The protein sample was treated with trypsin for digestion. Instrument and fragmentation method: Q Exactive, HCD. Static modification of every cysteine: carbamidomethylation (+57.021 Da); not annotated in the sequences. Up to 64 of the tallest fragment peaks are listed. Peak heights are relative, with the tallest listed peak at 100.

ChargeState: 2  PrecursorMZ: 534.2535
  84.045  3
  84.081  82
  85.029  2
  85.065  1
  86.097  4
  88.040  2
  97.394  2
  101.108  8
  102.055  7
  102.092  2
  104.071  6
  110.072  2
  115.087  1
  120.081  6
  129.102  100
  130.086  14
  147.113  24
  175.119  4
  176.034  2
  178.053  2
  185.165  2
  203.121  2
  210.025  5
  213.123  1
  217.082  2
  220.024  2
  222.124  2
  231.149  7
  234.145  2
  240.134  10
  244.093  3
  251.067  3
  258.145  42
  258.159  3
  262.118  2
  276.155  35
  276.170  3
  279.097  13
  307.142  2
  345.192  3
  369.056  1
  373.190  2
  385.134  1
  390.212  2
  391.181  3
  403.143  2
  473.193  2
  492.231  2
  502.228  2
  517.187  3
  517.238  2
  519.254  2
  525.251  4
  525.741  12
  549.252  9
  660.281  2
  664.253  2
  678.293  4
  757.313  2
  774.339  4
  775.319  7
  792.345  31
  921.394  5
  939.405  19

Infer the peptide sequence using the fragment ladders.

The precursor's neutral mass is 1066.492 Da, given m/z 534.2535 and charge 2+.

y series | from C-terminus | start H2O + H+ (19.018):
y1 147.113: +128.095 = K
y2 276.155: +129.042 = E
y3 391.181: +115.026 = D
y4 492.231: +101.050 = T
y5 549.252: +57.021 = G
y6 678.293: +129.041 = E
y8 939.405: +261.112 = tentatively F + N, order unknown
From the last y ion to the intact peptide (MH+): 128.09 = K

From a start of one proton (1.007), the b ions read from the N-terminal end:
b2 276.170: +275.163 = tentatively F + K, order unknown
b3 390.212: +114.042 = N
b4 519.254: +129.042 = E
b? 792.345: +273.091 = a gap of unknown composition
b? 921.394: +129.049 = E
Remaining mass between the last b ion and MH+ - H2O: 128.10 = K

From b 276.170, y 939.405 and the neutral mass: 147.07 = F

With a calculated mass of 1066.493 Da, KFNEGTDEK is the matched peptide.

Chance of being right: 0.99
Peaks accounted for: y1-H2O = 129.102, immonium K-NH3 = 84.081, y2-H2O = 258.145, y2 = 276.155, b7 = 792.345, y1 = 147.113, y8 = 939.405, y1-NH3 = 130.086, p-NH3 2+ = 525.741, y5 = 549.252, a1 = 101.108, immonium E = 102.055, b7-NH3 = 775.319, immonium F = 120.081, b8 = 921.394, y6 = 678.293, b7-H2O = 774.339, p-H2O 2+ = 525.251, b2 = 276.170, int. NE = 244.093, b2-H2O = 258.159, immonium E-H2O = 84.045, y3 = 391.181, int. EGTD = 403.143, y4 = 492.231, b3-NH3 = 373.190, y6-H2O = 660.281, b4-NH3 = 502.228, b4 = 519.254, int. FN = 262.118, int. TD = 217.082, b3 = 390.212, immonium D = 88.040